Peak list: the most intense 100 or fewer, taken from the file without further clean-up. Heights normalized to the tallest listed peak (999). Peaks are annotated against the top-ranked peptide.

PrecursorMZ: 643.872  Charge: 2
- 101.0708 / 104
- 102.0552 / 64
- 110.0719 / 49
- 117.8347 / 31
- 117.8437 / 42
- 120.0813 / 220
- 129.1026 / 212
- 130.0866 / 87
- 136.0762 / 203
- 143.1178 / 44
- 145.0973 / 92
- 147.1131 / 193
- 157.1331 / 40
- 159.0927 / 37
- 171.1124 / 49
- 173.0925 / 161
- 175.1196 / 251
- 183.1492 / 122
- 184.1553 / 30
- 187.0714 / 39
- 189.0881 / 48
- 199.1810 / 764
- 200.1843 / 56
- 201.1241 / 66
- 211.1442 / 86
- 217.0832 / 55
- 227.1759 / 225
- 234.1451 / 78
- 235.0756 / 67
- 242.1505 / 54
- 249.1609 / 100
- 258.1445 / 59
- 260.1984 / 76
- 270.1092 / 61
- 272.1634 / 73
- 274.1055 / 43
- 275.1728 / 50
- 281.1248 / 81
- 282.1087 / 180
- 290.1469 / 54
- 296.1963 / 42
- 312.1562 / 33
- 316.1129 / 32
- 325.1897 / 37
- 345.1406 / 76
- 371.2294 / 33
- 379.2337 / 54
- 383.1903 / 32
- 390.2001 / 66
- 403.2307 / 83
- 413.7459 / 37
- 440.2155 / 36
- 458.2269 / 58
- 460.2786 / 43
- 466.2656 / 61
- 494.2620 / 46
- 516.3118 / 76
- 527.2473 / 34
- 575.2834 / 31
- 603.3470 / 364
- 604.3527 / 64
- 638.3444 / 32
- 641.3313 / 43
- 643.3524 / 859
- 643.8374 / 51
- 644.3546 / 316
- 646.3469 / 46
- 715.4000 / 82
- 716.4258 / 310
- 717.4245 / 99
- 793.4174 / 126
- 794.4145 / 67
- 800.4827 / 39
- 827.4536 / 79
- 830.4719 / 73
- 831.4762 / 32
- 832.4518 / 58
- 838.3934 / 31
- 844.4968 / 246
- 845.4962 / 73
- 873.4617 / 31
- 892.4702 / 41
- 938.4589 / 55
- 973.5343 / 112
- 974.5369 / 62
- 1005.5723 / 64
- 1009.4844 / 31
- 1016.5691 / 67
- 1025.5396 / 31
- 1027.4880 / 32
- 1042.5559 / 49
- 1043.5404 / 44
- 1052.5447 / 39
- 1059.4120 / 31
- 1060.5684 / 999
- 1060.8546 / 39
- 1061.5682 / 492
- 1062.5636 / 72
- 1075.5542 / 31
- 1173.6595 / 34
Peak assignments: 175.1196 = y1 +R; 290.1469 = y2 +D; 403.2307 = y3 +I; 516.3118 = y4 +I; 603.3470 = y5 +S; 716.4258 = y6 +L; 844.4968 = y7 +Q; 973.5343 = y8 +E; 1060.5684 = y9 +S; 1173.6595 = y10 +I; 227.1759 = b2 +LI; 413.7459 = y7-H2O 2+; 1042.5559 = y9-H2O; 1043.5404 = y9-NH3; 296.1963 = b3-H2O; 199.1810 = a2; 189.0881 = internal SE-CO; 201.1241 = internal IS; 217.0832 = internal SE; 242.1505 = internal QL; 345.1406 = internal SEQ; 458.2269 = internal ISEQ; 101.0708 = imm. Q; 102.0552 = imm. E; 200.1843 = a2 iso1; 604.3527 = y5 iso1; 717.4245 = y6 iso1; 845.4962 = y7 iso1; 974.5369 = y8 iso1; 1061.5682 = y9 iso1; 1062.5636 = y9 iso2
Match: LISEQLSIIDR - secure, 99%
Modifications: none; Backbone bonds with an ion: 10 of 10; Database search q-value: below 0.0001; Protein match: Cytochrome B translational activator CBS2 (CBS2, P14905); Taxon: Saccharomyces cerevisiae; Precursor neutral mass: 1285.729 Da; Residues the ladder does not order: none

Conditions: Material from Saccharomyces cerevisiae was analysed. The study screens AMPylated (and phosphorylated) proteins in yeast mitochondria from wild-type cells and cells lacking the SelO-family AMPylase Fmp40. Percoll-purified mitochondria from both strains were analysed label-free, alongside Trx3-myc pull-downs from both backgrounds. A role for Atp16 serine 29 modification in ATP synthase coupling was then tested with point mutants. Experimental condition: material: mitochondria; genotype: wild type; method: Orbitrap Exploris 480, DDA positive mode. Cleavage enzyme: trypsin. Fragmentation: HCD.